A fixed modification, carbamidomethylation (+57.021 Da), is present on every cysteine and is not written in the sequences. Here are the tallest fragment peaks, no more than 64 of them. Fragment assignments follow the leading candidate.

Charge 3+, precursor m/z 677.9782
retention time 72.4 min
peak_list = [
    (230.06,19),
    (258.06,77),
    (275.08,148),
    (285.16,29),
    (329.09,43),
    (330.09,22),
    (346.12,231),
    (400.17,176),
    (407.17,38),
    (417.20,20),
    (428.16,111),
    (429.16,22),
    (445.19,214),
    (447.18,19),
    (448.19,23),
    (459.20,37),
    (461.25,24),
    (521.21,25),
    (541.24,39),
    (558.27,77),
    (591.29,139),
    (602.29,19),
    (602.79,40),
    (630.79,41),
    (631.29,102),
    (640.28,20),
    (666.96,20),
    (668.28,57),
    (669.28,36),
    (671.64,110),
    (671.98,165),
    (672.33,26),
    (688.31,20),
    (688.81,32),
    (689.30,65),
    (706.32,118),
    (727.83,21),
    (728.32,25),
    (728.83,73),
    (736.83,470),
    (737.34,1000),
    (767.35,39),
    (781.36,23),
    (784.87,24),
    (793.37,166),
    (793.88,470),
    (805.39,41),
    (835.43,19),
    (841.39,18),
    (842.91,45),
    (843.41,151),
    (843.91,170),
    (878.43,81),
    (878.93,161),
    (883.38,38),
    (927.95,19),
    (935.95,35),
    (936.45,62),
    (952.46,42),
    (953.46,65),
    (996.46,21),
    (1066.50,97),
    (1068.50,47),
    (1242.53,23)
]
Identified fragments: nothing assigned
First choice: no peptide assigned

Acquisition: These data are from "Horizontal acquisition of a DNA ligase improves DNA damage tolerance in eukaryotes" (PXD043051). Origin (species): Adineta vaga. Experimental condition: material: whole animal soluble protein extract. Proteolytic enzyme: trypsin. The peptides were measured on timsTOF Pro.